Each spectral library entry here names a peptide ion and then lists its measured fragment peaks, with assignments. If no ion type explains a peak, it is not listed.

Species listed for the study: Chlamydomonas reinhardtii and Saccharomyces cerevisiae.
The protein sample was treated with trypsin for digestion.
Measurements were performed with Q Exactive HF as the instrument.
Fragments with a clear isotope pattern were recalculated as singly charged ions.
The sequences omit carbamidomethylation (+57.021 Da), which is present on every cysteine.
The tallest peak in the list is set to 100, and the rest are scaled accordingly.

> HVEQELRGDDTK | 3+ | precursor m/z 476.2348
(101.071 7%) imm Q
(101.108 4%) imm K
(102.055 7%) imm E
(110.072 75%) imm H
(112.087 6%) imm R-NH3
(129.102 100%) y1-H2O
(130.086 27%) y1-NH3
(147.113 54%) y1
(209.140 71%) a2
(230.151 13%) y2-H2O
(237.135 44%) b2
(248.161 81%) y2
(348.166 6%) b3-H2O
(363.182 5%) y3
(366.180 8%) b3
(402.711 4%) y7²⁺
(467.242 9%) y8²⁺
(494.232 3%) b4
(532.764 4%) b9²⁺
(623.279 5%) b5
(645.321 9%) y11²⁺
(933.456 3%) y8
(1179.537 78%) b10
Probability: 99%

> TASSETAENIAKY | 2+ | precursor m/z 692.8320
(102.055 11%) imm E
(136.076 51%) imm Y
(145.097 100%) a2
(173.093 66%) b2
(242.113 8%) b3-H2O
(260.123 16%) b3
(310.176 35%) y2
(315.130 6%) int(AEN)
(329.142 10%) b4-H2O
(381.215 14%) y3
(416.178 5%) int(TAEN)
(428.216 5%) int(AENI)
(458.188 8%) b5-H2O
(494.301 5%) y4
(608.339 11%) y5
(737.382 12%) y6
(808.418 14%) y7
(909.470 29%) y8
(1038.512 10%) y9
(1125.547 14%) y10
(1212.578 32%) y11
Probability: 99%